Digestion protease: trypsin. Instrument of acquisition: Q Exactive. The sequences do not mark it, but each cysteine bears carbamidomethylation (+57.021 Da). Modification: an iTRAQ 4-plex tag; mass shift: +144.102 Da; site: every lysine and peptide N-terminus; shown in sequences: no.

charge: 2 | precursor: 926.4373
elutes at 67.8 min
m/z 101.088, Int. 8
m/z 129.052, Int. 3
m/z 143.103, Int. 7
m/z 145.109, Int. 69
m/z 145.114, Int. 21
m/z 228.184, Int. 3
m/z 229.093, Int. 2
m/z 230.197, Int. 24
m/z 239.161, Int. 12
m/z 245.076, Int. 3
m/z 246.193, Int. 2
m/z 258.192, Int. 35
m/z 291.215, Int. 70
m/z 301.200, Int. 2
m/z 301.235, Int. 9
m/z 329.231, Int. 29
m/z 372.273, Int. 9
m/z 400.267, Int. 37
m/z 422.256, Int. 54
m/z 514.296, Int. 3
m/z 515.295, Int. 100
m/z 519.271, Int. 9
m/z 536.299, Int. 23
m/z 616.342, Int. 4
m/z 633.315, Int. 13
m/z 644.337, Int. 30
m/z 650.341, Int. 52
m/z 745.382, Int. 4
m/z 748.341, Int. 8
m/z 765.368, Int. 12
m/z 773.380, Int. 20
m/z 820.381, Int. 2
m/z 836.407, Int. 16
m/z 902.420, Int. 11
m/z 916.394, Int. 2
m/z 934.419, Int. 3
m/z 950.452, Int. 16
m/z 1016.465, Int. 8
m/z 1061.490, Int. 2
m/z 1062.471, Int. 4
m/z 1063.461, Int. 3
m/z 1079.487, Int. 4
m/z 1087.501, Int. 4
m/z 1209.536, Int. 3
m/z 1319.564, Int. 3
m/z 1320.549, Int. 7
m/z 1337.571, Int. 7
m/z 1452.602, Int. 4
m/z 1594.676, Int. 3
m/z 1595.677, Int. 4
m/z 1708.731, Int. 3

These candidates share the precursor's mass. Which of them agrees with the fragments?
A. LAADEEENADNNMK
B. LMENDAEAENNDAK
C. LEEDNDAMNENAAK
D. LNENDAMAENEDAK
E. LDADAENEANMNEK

(A)

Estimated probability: 99%
Peaks accounted for:
| m/z | ion |
|---|---|
| 145.11 | cleaved tag |
| 229.09 | int. NN |
| 230.20 | a1 |
| 245.08 | int. DE |
| 258.19 | b1 |
| 291.22 | y1 |
| 301.24 | a2 |
| 329.23 | b2 |
| 372.27 | a3 |
| 400.27 | b3 |
| 422.26 | y2 |
| 515.30 | b4 |
| 519.27 | y3-NH3 |
| 536.30 | y3 |
| 616.34 | a5 |
| 633.32 | y4-NH3 |
| 644.34 | b5 |
| 650.34 | y4 |
| 745.38 | a6 |
| 748.34 | y5-NH3 |
| 765.37 | y5 |
| 773.38 | b6 |
| 836.41 | y6 |
| 902.42 | b7 |
| 950.45 | y7 |
| 1016.47 | b8 |
| 1062.47 | y8-NH3 |
| 1079.49 | y8 |
| 1087.50 | b9 |
| 1319.56 | y10-H2O |
| 1320.55 | y10-NH3 |
| 1337.57 | y10 |
| 1452.60 | y11 |
| 1594.68 | y13 |
| 1595.68 | y13+i |